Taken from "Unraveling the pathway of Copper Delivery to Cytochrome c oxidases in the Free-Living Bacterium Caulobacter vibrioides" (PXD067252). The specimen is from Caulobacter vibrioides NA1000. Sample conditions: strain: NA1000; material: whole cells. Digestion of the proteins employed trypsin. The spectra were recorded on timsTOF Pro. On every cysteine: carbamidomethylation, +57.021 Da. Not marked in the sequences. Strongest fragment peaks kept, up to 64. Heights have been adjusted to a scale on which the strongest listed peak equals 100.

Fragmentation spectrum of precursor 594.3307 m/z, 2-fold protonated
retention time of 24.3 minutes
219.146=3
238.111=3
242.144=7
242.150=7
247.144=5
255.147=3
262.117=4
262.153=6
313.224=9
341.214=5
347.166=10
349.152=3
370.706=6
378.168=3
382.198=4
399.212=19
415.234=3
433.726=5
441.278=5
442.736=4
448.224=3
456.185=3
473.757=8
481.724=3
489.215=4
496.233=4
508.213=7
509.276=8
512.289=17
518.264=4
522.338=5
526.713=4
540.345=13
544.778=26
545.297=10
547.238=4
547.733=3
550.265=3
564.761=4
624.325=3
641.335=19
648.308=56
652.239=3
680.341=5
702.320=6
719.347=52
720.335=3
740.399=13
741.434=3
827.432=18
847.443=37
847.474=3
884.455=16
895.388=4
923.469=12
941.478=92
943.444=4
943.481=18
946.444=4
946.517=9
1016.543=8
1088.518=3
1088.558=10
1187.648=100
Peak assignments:
  347.166 y3 +GDR
  648.308 y6 +PGF
  719.347 y7 +A
  847.443 y8 +K
  946.517 y9 +V
  473.757 y9^2+
  509.276 y10^2+ +A
  242.150 b3 +VAA
  341.214 b4 +V
  540.345 b6 +KA
  702.320 y7-NH3
  522.338 b6-H2O
  313.224 a4
  1187.648 prec
  262.117 internal GFG
Putative peptide: VAAVKAPGFGDR (secure, 99%)
Modifications: none | Elemental formula: C53H86N16O15 | Bond coverage: 6 of 11 | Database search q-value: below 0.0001 | Measured neutral mass: 1186.647 Da | Order not fixed by the main ion series: V1-A2, P7-F9, G10-R12
Probably mixed in: VFGGSVELHSR, charge 2, m/z 594.31; its peaks: b2 247.144, y3 399.212, y4 512.289, y5 641.335, y6 740.399, y7 827.432, y8 884.455, y9 941.478